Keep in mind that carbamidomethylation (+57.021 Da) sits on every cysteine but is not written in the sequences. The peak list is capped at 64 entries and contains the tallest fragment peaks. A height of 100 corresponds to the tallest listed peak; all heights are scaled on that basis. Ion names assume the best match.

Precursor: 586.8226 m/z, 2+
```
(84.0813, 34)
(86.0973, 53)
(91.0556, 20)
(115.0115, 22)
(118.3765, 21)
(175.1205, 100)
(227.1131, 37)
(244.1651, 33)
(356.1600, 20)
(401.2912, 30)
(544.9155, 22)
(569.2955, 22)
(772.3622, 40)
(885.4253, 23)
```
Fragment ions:
| m/z | ion |
|---|---|
| 175.1205 | y1 |
| 401.2912 | y3 |
| 772.3622 | b7 |
| 885.4253 | b8 |
| 227.1131 | b2-NH3 |
| 356.1600 | b3-NH3 |
| 86.0973 | L/I immonium |
Putative IDs:
* SREQAAELIR (fairly high)
Modifications: none
Molecular formula: C48H85N17O17
Explained intensity: 64%
Protein match: Oligopeptide transport ATP-binding protein AmiF (amiF, P18766)
Organism: Streptococcus pneumoniae
Observed mass: 1171.631 Da

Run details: The material is from Streptococcus pneumoniae TIGR4. Experimental condition: strain: TIGR4; material: purified 70S ribosome; genotype: wild type; extract: in-gel trypsin digest, three gel slices. Protein cleavage by trypsin. The measurements were made on Q Exactive HF.